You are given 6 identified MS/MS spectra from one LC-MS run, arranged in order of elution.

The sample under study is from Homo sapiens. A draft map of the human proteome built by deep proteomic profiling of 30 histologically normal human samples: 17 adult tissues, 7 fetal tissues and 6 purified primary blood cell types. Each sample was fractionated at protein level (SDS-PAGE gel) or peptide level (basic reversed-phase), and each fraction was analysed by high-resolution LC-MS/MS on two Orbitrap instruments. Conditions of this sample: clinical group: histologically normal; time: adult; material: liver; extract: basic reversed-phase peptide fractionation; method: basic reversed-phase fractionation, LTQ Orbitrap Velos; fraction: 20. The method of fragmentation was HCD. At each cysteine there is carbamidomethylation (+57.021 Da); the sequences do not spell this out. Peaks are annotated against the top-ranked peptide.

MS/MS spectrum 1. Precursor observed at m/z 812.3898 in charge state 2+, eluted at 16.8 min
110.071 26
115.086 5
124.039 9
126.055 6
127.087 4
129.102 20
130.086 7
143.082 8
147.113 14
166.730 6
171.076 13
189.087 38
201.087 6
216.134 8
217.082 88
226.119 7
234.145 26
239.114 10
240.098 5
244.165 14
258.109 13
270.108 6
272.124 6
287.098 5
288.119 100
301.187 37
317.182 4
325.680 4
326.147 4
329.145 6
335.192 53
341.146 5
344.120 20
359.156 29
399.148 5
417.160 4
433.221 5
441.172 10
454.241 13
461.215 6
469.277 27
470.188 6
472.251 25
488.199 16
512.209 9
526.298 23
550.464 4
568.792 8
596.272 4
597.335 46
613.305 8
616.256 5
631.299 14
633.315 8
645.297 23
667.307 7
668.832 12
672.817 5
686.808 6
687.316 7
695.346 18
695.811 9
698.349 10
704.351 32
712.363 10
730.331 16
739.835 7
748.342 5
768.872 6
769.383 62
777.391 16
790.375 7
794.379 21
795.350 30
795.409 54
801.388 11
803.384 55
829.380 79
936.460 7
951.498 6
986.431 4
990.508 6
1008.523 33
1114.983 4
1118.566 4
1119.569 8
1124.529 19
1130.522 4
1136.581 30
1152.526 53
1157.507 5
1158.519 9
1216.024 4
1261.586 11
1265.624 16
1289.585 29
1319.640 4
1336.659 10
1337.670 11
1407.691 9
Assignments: 147.113 -> y1 | 234.145 -> y2 | 335.192 -> y3 | 472.251 -> y4 | 698.349 -> y6 | 951.498 -> y8 | 1008.523 -> y9 | 1136.581 -> y10 | 568.792 -> y10++ | 1265.624 -> y11 | 633.315 -> y11++ | 1336.659 -> y12 | 668.832 -> y12++ | 1407.691 -> y13 | 704.351 -> y13++ | 768.872 -> y14++ | 217.082 -> b2 | 288.119 -> b3 | 359.156 -> b4 | 488.199 -> b5 | 616.256 -> b6 | 829.380 -> b8 | 1152.526 -> b11 | 1289.585 -> b12 | 645.297 -> b12++ | 129.102 -> y1-H2O | 130.086 -> y1-NH3 | 216.134 -> y2-H2O | 317.182 -> y3-H2O | 454.241 -> y4-H2O | 777.391 -> y7-H2O | 990.508 -> y9-H2O | 1118.566 -> y10-H2O | 1319.640 -> y12-NH3 | 695.346 -> y13-H2O++ | 270.108 -> b3-H2O | 341.146 -> b4-H2O | 470.188 -> b5-H2O | 686.808 -> b13-H2O++ | 730.331 -> b14-H2O++ | 189.087 -> a2 | 801.388 -> a8 | 1124.529 -> a11 | 1261.586 -> a12 | 803.384 -> precursor-H2O++ | 115.086 -> int. AA-CO | 143.082 -> int. AA | 201.087 -> int. EA | 239.114 -> int. HT | 240.098 -> int. EQ-H2O | 258.109 -> int. EQ | 272.124 -> int. EAA | 326.147 -> int. HTS | 329.145 -> int. AEQ | 461.215 -> int. PPEH | 110.071 -> imm(H) | 687.316 -> b13-H2O++ isotope | 1337.670 -> y12 isotope
Best match: SEAAEQGRPPEHTSK [99%]
Cleavages seen: 13 of 14 | Protein match: Importin subunit beta-1 (KPNB1, Q14974) | Neutral mass: 1622.765 Da

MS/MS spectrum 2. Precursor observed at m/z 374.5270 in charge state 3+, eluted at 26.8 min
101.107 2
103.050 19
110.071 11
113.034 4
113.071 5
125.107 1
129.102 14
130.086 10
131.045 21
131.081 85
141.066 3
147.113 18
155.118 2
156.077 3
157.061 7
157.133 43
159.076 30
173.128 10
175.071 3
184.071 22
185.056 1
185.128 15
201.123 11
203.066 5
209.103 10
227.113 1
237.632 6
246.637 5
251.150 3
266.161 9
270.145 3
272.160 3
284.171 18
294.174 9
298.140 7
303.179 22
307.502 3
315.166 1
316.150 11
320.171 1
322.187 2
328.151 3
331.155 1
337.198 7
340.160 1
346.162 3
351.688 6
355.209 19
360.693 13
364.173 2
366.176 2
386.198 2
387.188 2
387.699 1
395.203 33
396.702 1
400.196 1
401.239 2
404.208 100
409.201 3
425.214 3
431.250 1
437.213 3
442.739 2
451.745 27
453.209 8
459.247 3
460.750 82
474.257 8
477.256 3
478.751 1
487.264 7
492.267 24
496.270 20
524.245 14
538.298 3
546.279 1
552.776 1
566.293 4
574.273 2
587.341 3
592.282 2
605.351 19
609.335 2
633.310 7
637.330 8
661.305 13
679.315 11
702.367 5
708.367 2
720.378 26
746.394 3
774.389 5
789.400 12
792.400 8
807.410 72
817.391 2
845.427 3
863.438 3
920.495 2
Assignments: 147.113 -> y1 | 284.171 -> y2 | 355.209 -> y3 | 492.267 -> y4 | 246.637 -> y4++ | 605.351 -> y5 | 303.179 -> y5++ | 720.378 -> y6 | 360.693 -> y6++ | 807.410 -> y7 | 404.208 -> y7++ | 920.495 -> y8 | 460.750 -> y8++ | 307.502 -> y8+++ | 496.270 -> y9++ | 131.045 -> b1 | 315.166 -> b3 | 129.102 -> y1-H2O | 130.086 -> y1-NH3 | 266.161 -> y2-H2O | 337.198 -> y3-H2O | 474.257 -> y4-H2O | 702.367 -> y6-H2O | 351.688 -> y6-H2O++ | 789.400 -> y7-H2O | 395.203 -> y7-H2O++ | 451.745 -> y8-H2O++ | 487.264 -> y9-H2O++ | 184.071 -> b2-H2O | 103.050 -> a1 | 157.133 -> int. AL-CO | 173.128 -> int. LS-CO | 175.071 -> int. SD-CO | 185.056 -> int. SD-H2O | 185.128 -> int. AL | 201.123 -> int. LS | 203.066 -> int. SD | 209.103 -> int. HA | 251.150 -> int. LH | 272.160 -> int. ALS | 298.140 -> int. LSD-H2O | 316.150 -> int. LSD | 322.187 -> int. LHA | 346.162 -> int. HAH | 366.176 -> int. DLH | 387.188 -> int. ALSD | 437.213 -> int. DLHA | 453.209 -> int. SDLH | 459.247 -> int. LHAH | 101.107 -> imm(K) | 110.071 -> imm(H)
Best match: (carb)-SALSDLHAHK [99%]
Cleavages seen: 9 of 9 | Protein match: Hemoglobin subunit alpha (HBA1, P69905) | Neutral mass: 1120.559 Da

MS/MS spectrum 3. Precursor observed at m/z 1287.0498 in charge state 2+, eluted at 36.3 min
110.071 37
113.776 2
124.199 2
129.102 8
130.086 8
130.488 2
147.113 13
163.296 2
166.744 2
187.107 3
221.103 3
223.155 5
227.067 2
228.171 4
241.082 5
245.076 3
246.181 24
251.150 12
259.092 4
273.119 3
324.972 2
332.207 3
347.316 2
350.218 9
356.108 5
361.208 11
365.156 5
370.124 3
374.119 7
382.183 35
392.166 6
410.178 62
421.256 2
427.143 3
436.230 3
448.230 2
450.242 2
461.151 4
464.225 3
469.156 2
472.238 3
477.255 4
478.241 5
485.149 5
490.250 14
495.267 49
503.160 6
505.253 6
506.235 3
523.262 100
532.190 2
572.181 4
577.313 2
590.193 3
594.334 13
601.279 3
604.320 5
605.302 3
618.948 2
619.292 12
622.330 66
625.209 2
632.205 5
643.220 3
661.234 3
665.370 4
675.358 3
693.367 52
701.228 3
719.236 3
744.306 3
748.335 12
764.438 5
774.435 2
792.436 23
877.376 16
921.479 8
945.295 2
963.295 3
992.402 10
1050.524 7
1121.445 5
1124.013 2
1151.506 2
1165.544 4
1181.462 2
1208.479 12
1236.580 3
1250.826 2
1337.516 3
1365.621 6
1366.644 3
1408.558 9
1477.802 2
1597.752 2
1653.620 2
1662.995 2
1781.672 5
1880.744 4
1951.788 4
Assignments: 147.113 -> y1 | 246.181 -> y2 | 361.208 -> y3 | 490.250 -> y4 | 619.292 -> y5 | 748.335 -> y6 | 877.376 -> y7 | 992.402 -> y8 | 1121.445 -> y9 | 1208.479 -> y10 | 1337.516 -> y11 | 1408.558 -> y12 | 1781.672 -> y15 | 1880.744 -> y16 | 1951.788 -> y17 | 273.119 -> b3 | 410.178 -> b4 | 523.262 -> b5 | 622.330 -> b6 | 693.367 -> b7 | 792.436 -> b8 | 921.479 -> b9 | 1050.524 -> b10 | 1165.544 -> b11 | 1236.580 -> b12 | 1365.621 -> b13 | 129.102 -> y1-H2O | 130.086 -> y1-NH3 | 228.171 -> y2-H2O | 472.238 -> y4-H2O | 601.279 -> y5-H2O | 392.166 -> b4-H2O | 505.253 -> b5-H2O | 506.235 -> b5-NH3 | 604.320 -> b6-H2O | 605.302 -> b6-NH3 | 675.358 -> b7-H2O | 382.183 -> a4 | 495.267 -> a5 | 594.334 -> a6 | 665.370 -> a7 | 764.438 -> a8 | 223.155 -> int. HL-CO | 227.067 -> int. ED-H2O | 241.082 -> int. EE-H2O | 245.076 -> int. ED | 251.150 -> int. HL | 259.092 -> int. EE | 350.218 -> int. HLV | 356.108 -> int. EED-H2O | 374.119 -> int. EED | 421.256 -> int. HLVA | 436.230 -> int. GQHL | 461.151 -> int. ESED | 503.160 -> int. EDEE | 110.071 -> imm(H)
Best match: SGQHLVAVEEDAESEDEEEEDVK [99%]
Cleavages seen: 20 of 22 | Protein match: Nucleophosmin (NPM1, P06748) | Neutral mass: 2572.085 Da

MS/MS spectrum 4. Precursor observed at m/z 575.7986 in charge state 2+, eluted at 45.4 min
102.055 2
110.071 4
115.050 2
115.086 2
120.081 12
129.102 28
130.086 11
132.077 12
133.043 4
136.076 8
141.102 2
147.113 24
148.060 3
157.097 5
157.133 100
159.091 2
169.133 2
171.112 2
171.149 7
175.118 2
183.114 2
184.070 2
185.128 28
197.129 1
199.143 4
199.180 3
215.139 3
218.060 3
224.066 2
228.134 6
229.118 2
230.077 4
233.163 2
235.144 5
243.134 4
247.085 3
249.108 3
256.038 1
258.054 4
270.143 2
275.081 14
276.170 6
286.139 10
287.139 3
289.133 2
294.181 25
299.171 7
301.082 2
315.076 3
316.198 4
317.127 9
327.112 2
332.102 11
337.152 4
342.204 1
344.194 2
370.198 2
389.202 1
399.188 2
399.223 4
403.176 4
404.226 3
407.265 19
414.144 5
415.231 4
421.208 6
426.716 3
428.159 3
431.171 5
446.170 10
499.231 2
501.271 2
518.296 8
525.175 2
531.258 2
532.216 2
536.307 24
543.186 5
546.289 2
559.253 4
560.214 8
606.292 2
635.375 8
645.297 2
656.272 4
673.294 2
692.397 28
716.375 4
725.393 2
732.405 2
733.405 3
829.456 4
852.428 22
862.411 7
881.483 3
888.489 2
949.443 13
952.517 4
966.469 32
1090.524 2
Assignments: 147.113 -> y1 | 294.181 -> y2 | 407.265 -> y3 | 536.307 -> y4 | 635.375 -> y5 | 692.397 -> y6 | 852.428 -> y7 | 426.716 -> y7++ | 966.469 -> y8 | 185.128 -> b2 | 299.171 -> b3 | 129.102 -> y1-H2O | 130.086 -> y1-NH3 | 276.170 -> y2-H2O | 518.296 -> y4-H2O | 949.443 -> y8-NH3 | 157.133 -> a2 | 157.097 -> int. GV | 215.139 -> int. EL-CO | 218.060 -> int. CG | 228.134 -> int. LN | 229.118 -> int. VE | 243.134 -> int. EL | 247.085 -> int. NC-CO | 275.081 -> int. NC | 286.139 -> int. GVE | 317.127 -> int. CGV | 332.102 -> int. NCG | 342.204 -> int. VEL | 399.223 -> int. GVEL | 431.171 -> int. NCGV | 446.170 -> int. CGVE | 102.055 -> imm(E) | 120.081 -> imm(F) | 133.043 -> imm(C(cam))
Best match: ALNCGVELFK [99%]
Cleavages seen: 8 of 9 | Protein match: Carbamoyl-phosphate synthase [ammonia], mitochondrial (CPS1, P31327) | Neutral mass: 1149.583 Da

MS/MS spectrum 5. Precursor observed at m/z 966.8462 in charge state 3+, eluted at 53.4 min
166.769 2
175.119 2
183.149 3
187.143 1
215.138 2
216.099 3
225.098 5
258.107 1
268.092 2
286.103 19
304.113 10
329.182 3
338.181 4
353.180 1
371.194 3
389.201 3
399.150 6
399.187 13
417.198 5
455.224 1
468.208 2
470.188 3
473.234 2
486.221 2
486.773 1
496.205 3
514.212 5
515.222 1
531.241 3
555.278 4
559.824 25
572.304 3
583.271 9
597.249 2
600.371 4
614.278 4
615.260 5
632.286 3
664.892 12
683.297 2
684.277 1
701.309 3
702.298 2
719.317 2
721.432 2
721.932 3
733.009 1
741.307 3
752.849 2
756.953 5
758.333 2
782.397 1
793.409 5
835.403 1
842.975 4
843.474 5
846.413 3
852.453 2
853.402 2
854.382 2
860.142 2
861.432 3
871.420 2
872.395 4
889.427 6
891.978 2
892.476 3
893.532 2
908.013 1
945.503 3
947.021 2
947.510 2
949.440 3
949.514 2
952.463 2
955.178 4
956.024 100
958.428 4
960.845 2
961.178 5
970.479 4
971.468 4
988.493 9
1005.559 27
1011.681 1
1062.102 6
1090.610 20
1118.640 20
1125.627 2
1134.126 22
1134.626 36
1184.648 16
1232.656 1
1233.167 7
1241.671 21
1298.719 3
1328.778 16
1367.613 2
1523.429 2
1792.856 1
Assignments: 600.371 -> y6 | 893.532 -> y8 | 1118.640 -> y11 | 559.824 -> y11++ | 1328.778 -> y13 | 664.892 -> y13++ | 721.432 -> y14++ | 756.953 -> y15++ | 842.975 -> y17++ | 956.024 -> y19++ | 1005.559 -> y20++ | 1062.102 -> y21++ | 1090.610 -> y22++ | 1134.126 -> y23++ | 1184.648 -> y24++ | 1241.671 -> y25++ | 304.113 -> b3 | 417.198 -> b4 | 531.241 -> b5 | 632.286 -> b6 | 719.317 -> b7 | 889.427 -> b9 | 988.493 -> b10 | 215.138 -> y4-NH3++ | 947.021 -> y19-H2O++ | 947.510 -> y19-NH3++ | 1232.656 -> y25-H2O++ | 1233.167 -> y25-NH3++ | 286.103 -> b3-H2O | 399.187 -> b4-H2O | 514.212 -> b5-NH3 | 614.278 -> b6-H2O | 615.260 -> b6-NH3 | 701.309 -> b7-H2O | 702.298 -> b7-NH3 | 758.333 -> b8-H2O | 871.420 -> b9-H2O | 872.395 -> b9-NH3 | 970.479 -> b10-H2O | 971.468 -> b10-NH3 | 389.201 -> a4 | 861.432 -> a9 | 960.845 -> precursor-H2O+++ | 961.178 -> precursor-NH3+++ | 216.099 -> int. NT | 329.182 -> int. TLN | 399.150 -> int. PEGD | 470.188 -> int. PEGDA | 583.271 -> int. PEGDAL | 721.932 -> y14++ isotope | 843.474 -> y17++ isotope | 1134.626 -> y23++ isotope
Best match: N(deam)STLNTSGLVPEGDALPIPGAHRPGVVTK [99%]
Cleavages seen: 15 of 28 | Protein match: Cytosolic 10-formyltetrahydrofolate dehydrogenase (ALDH1L1, O75891) | Neutral mass: 2897.517 Da

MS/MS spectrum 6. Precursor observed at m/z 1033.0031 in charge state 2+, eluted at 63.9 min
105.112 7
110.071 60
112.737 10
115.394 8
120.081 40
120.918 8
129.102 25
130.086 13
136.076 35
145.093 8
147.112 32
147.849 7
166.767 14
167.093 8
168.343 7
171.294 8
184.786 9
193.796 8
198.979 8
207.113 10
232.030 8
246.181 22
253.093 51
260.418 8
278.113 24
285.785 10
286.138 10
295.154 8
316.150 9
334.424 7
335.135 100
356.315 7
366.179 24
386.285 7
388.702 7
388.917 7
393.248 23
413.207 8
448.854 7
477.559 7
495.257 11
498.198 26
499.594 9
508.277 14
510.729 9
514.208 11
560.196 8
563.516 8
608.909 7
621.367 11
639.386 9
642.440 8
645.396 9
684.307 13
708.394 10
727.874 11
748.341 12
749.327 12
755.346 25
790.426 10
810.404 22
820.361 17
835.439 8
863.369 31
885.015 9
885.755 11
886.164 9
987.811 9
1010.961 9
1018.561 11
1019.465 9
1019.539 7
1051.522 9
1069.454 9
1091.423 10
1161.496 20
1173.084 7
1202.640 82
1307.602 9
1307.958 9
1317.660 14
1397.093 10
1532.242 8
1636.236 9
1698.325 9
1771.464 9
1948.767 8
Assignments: 147.112 -> y1 | 246.181 -> y2 | 393.248 -> y3 | 508.277 -> y4 | 621.367 -> y5 | 708.394 -> y6 | 1018.561 -> y10 | 1202.640 -> y12 | 1317.660 -> y13 | 727.874 -> y14++ | 278.113 -> b2 | 335.135 -> b3 | 498.198 -> b4 | 748.341 -> b6 | 863.369 -> b7 | 1161.496 -> b11 | 129.102 -> y1-H2O | 130.086 -> y1-NH3 | 253.093 -> int. HD | 316.150 -> int. SLD | 366.179 -> int. IHD | 495.257 -> int. PSGGPV | 110.071 -> imm(H) | 120.081 -> imm(F) | 136.076 -> imm(Y)
Best match: (carb)-AYGYIHDPSGGPVSLDFVK [99%]
Cleavages seen: 14 of 18 | Protein match: Sarcosine dehydrogenase, mitochondrial (SARDH, Q9UL12) | Neutral mass: 2063.992 Da